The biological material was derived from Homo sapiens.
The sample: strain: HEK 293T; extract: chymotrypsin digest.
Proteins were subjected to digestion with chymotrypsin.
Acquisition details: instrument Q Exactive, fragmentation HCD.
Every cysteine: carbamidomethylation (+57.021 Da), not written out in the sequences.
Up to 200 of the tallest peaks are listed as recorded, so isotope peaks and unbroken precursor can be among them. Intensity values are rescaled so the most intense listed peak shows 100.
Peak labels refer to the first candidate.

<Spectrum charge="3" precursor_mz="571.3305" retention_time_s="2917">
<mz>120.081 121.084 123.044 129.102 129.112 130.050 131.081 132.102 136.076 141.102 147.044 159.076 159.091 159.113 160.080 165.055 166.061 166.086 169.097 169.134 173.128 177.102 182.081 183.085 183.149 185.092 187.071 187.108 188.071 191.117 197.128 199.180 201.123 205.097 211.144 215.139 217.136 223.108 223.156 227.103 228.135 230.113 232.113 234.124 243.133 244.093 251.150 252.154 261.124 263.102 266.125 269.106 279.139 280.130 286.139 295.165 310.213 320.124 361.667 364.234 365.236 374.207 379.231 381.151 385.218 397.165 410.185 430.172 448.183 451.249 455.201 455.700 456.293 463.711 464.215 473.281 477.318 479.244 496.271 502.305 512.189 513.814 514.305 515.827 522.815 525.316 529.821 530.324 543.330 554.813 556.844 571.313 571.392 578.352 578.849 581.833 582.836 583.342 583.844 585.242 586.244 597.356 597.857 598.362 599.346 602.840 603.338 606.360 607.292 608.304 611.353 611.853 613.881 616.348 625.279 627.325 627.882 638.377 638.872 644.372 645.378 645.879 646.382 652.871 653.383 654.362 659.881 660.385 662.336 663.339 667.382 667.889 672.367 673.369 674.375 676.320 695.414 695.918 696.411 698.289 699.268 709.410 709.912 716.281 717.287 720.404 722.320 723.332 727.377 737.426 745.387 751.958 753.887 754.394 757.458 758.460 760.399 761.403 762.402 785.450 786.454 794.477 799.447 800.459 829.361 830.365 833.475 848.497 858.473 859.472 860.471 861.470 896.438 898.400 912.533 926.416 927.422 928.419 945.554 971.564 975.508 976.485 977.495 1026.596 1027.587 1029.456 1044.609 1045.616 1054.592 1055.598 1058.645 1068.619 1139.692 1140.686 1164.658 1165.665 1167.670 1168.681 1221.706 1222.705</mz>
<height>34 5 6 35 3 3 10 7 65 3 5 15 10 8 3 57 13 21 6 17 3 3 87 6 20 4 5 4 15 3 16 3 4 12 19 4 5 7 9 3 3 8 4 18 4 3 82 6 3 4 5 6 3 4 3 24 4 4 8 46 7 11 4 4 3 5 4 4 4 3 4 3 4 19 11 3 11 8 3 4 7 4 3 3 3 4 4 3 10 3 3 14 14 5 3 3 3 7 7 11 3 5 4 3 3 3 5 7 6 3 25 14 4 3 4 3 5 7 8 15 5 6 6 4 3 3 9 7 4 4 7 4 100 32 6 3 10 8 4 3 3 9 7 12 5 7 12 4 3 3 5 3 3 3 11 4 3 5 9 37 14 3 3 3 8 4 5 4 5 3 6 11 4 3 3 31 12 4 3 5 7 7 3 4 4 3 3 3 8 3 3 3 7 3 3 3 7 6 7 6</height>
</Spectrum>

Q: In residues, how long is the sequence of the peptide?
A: Length: 14 residues.

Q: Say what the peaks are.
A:
136.076 → imm(Y)
182.081 → y1
183.085 → y1 13C
223.156 → a2
251.150 → b2
252.154 → b2 13C
295.165 → y2
310.213 → PVI internal
364.234 → b3
365.236 → b3 13C
374.207 → PLY internal
473.281 → b8^2
477.318 → b4
502.305 → KPLY internal
529.821 → b9^2
530.324 → b9^2 13C
602.840 → b10-NH3^2
606.360 → b5
611.353 → b10^2
611.853 → b10^2 13C
659.881 → b11^2
660.385 → b11^2 13C
709.410 → b12^2
709.912 → b12^2 13C
720.404 → b6
848.497 → b7
945.554 → b8
1221.706 → b10
1222.705 → b10 13C

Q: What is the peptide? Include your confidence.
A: LHIIENKPLYPVIY
Estimated confidence: very high

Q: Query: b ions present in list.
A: b2, b3, b4, b5, b6, b7, b8, b9, b10, b11 and b12.